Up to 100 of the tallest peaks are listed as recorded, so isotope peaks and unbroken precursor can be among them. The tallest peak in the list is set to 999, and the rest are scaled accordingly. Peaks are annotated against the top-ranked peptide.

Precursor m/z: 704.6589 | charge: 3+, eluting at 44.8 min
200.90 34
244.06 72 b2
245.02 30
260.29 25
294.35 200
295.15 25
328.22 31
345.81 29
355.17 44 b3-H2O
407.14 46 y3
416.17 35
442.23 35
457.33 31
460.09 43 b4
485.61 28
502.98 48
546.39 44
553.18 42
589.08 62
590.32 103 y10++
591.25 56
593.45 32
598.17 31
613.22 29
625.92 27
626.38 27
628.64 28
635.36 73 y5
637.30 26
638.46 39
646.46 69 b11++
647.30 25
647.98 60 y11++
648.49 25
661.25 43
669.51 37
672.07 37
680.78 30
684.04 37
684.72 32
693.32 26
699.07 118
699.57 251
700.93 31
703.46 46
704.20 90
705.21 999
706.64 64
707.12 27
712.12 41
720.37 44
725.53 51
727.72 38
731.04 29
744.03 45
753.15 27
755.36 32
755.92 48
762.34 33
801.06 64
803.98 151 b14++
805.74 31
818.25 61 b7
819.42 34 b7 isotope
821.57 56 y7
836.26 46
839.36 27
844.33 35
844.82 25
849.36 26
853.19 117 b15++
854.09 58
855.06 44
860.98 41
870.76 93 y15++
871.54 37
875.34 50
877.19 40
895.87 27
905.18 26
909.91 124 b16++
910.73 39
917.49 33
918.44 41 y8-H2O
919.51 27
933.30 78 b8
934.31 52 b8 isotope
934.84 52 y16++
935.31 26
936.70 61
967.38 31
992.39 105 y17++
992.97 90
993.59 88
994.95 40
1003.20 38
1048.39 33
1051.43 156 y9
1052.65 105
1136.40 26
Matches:
  KDESQDDDKDDSVEVIFK [0.99]
Modified residues: none
Elemental formula: C88H138N22O38
Calculated mass: 2110.9542 Da
Mass error: +0.3 ppm
Backbone bonds with an ion: 12 of 17
Stretches of unproven order: Q5-D7, S12-V13, F17-K18

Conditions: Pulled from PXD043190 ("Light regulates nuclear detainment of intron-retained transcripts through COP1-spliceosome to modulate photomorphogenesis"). Sampled organism(s): Arabidopsis thaliana. Digestion was done with trypsin. Instrument = Orbitrap Fusion; fragmentation = HCD. Low-resolution MS/MS; allow 0.5 m/z on fragment masses.